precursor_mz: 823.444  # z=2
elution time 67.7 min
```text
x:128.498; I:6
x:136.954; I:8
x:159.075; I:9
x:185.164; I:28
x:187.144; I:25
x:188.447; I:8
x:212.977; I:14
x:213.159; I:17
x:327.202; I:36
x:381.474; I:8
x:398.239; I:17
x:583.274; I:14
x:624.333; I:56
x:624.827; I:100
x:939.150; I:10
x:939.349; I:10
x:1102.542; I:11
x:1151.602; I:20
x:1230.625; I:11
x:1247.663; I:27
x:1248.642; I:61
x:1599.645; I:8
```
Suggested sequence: VLNAPPGTSLISFSN(+0.98)K (fairly high, 85%)
Mods: deamidation on N15
Intensity explained: 62%
Bonds covered: 5 of 15
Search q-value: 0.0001
From protein: Alanine--glyoxylate aminotransferase (AGXT, A7MBF1)
Observed mass: 1644.873 Da
Peak assignments: y5 at 583.274, y11 at 1151.602, y12 +P at 1248.642, y12^2 at 624.827, b2 +VL at 213.159, b3 +N at 327.202, b4 +A at 398.239, y12-H2O at 1230.625, a2 at 185.164, int(GT) at 159.075

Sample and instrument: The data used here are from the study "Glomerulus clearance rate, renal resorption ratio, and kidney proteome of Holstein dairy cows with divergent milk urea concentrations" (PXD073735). The sample was obtained from Bos taurus. Sample details: strain: German Holstein; material: kidney cortex and medulla; medium: total mixed ration, 15% crude protein. The protease here was trypsin. The data come from Q Exactive HF.